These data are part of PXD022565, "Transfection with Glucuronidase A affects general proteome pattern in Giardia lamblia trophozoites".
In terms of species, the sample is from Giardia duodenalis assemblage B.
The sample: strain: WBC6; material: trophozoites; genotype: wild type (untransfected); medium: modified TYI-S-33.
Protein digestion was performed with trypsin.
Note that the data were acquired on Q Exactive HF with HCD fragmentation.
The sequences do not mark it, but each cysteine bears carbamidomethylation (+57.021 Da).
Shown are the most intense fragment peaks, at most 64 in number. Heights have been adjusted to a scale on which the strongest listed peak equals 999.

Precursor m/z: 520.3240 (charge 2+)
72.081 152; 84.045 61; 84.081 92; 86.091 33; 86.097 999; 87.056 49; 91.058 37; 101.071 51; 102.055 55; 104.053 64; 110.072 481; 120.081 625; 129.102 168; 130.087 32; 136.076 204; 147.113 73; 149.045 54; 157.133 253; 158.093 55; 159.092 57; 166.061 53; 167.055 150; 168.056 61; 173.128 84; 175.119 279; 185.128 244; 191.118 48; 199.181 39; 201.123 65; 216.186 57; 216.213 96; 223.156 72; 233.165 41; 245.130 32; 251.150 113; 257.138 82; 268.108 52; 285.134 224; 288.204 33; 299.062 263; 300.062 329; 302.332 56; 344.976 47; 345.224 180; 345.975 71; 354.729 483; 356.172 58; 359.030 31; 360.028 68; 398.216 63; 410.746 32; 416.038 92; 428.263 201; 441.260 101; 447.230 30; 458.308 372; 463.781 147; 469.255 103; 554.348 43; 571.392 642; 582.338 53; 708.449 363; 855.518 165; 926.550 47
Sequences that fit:
1. LAFHLLGIR | almost certain, 99%
Chemical formula: C50H82N14O10
Calculated monoisotopic mass: 1038.6338 Da
Error: -0.4 ppm
Annotated peaks:
86.097,immonium L/I
110.072,immonium H
120.081,immonium F
157.133,a2
158.093,y1-NH3
175.119,y1
185.128,b2
223.156,internal HL-CO
251.150,internal HL
257.138,internal FH-CO
285.134,internal FH
288.204,y2
345.224,y3
354.729,y6^2
356.172,internal AFH
398.216,internal FHL
428.263,y7^2
441.260,a4
458.308,y4
463.781,y8^2
469.255,b4
554.348,a5
571.392,y5
582.338,b5
708.449,y6
855.518,y7
926.550,y8